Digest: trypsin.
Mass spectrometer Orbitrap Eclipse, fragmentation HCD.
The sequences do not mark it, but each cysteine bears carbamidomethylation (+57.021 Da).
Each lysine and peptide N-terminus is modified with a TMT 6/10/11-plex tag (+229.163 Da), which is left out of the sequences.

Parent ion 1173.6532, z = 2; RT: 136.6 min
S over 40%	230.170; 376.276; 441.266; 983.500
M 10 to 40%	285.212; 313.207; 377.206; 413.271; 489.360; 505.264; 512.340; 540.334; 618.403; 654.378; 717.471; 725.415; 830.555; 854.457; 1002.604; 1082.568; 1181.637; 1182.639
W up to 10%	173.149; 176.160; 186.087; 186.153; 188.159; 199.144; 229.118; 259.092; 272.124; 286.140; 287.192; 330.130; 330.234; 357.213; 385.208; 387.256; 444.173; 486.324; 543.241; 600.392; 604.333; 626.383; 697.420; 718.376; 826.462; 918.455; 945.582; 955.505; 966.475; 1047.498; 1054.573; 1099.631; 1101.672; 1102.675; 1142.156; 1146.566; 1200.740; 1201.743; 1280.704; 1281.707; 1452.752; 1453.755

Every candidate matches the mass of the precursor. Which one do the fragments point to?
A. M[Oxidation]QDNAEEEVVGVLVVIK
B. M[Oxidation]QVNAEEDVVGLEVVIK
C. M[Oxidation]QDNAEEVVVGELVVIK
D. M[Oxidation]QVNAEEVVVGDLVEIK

Option D. The b and y ion matches total 4 for A, 8 for B, 4 for C and 16 for D.

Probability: 0.99
Interpreted peaks:
230.17,whole tag
272.12,int VGD
286.14,int GDL
330.13,int AEE
376.28,y1
377.21,b1
385.21,int VGDL
441.27,b2-CH4SO
444.17,int NAEE
489.36,y2
505.26,b2
540.33,b3-CH4SO
600.39,y3-H2O
604.33,b3
618.40,y3
654.38,b4-CH4SO
717.47,y4
718.38,b4
725.42,b5-CH4SO
830.56,y5
854.46,b6-CH4SO
918.46,b6
945.58,y6
983.50,b7-CH4SO
1002.60,y7
1047.50,b7
1082.57,b8-CH4SO
1101.67,y8
1102.68,y8 isotope
1146.57,b8
1181.64,b9-CH4SO
1182.64,b9-CH4SO isotope
1200.74,y9
1201.74,y9 isotope
1280.70,b10-CH4SO
1281.71,b10-CH4SO isotope
1452.75,b12-CH4SO
1453.76,b12-CH4SO isotope